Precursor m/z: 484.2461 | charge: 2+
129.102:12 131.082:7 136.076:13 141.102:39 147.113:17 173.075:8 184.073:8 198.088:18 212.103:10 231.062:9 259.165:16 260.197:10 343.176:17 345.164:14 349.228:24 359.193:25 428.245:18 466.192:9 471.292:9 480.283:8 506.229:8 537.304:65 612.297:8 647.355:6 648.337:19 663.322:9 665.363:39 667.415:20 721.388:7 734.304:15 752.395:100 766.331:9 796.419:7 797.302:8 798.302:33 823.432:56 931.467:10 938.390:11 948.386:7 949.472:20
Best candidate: GSASQGGYLK
P(correct): 0.99
Lower-ranked matches: none close
Mods: none | Calculated monoisotopic mass: 966.4771 Da | Mass error: +0.6 ppm | Intensity explained: 48% | Backbone bonds with an ion: 7 of 9 | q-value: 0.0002 | Protein: Mitogen-activated protein kinase kinase kinase 6 (MAP3K6, O95382) | Location: 710-719 | Taxon: Homo sapiens | Precursor neutral mass: 966.478 Da
Peaks accounted for:
- 752.395: y7
- 537.304: y5
- 823.432: y8
- 665.363: y6
- 648.337: y6-17
- 198.088: b3-18
- 147.113: y1
- 136.076: imm Y
- 129.102: y1-18
- 260.197: y2
- 480.283: y4

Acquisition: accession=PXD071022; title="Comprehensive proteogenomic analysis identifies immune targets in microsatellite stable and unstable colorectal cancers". The sample was obtained from Homo sapiens. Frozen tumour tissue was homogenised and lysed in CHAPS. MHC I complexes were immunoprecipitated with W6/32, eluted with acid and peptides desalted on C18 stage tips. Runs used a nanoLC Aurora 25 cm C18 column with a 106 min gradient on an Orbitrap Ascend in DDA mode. Recorded for this sample: material: primary tumor tissue (colon); clinical group: gastrointestinal stromal tumor; extract: HLA class I peptides (W6/32 immunoprecipitation). Protease treatment was omitted before the peptides were measured. For these measurements the instrument was Orbitrap Ascend.